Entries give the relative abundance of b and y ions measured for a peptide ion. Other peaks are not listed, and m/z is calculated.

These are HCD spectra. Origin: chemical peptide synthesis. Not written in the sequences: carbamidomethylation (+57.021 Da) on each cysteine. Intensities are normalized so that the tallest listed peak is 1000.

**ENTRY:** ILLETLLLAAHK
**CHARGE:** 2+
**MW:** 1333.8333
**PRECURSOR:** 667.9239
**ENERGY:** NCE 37
mass,height,label
147.1128,60,y1
227.1754,1000,b2
284.1717,460,y2
340.2595,120,b3
355.2088,270,y3
426.2459,320,y4
433.7766,20,y8^2
469.3021,30,b4
498.2979,20,y9^2
539.3300,300,y5
554.8398,10,y10^2
570.3497,100,b5
652.4141,290,y6
683.4338,50,b6
765.4981,160,y7
866.5458,290,y8
995.5884,250,y9
1108.6725,260,y10
1221.7566,40,y11

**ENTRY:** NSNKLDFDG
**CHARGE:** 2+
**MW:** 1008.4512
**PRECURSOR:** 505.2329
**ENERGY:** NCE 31
mass,height,label
191.0663,1000,y2
202.0822,480,b2
316.1252,70,b3
336.6692,60,b6^2
338.1347,150,y3
444.2201,70,b4
453.1616,20,y4
467.7169,50,b8^2
557.3042,130,b5
566.2457,50,y5
672.3311,510,b6
694.3406,180,y6
808.3835,350,y7
819.3995,170,b7
895.4156,180,y8
934.4265,20,b8

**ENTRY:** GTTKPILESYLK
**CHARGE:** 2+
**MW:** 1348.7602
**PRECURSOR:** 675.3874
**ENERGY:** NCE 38
mass,height,label
147.1128,460,y1
159.0764,80,b2
260.1969,340,y2
356.2236,40,b7^2
388.2191,10,b4
423.2602,150,y3
481.7815,70,y8^2
485.2718,30,b5
510.2922,390,y4
545.8290,30,y9^2
598.3559,50,b6
639.3348,200,y5
711.4399,60,b7
752.4189,290,y6
840.4825,50,b8
865.5029,100,y7
927.5146,80,b9
962.5557,1000,y8
1191.6984,20,y10

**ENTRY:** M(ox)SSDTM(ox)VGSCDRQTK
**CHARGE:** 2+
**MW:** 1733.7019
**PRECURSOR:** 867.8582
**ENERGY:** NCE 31
mass,height,label
147.1128,70,y1
235.0747,260,b2
437.1337,160,b4
532.3202,270,y4
538.1813,130,b5
649.7950,270,y11^2
707.3085,150,y12^2
807.3777,150,y6
894.4098,190,y7
951.4313,1000,y8
1050.4996,370,y9
1197.5350,130,y10
1298.5828,120,y11

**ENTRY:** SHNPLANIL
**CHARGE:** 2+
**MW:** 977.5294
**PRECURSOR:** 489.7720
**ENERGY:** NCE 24
mass,height,label
132.1019,130,y1
225.0982,30,b2
245.1860,120,y2
275.1426,10,b5^2
310.6612,40,b6^2
339.1411,40,b3
359.2289,20,y3
367.6826,200,b7^2
424.2247,220,b8^2
430.2660,20,y4
549.2780,130,b5
620.3151,140,b6
734.3580,1000,b7
847.4421,230,b8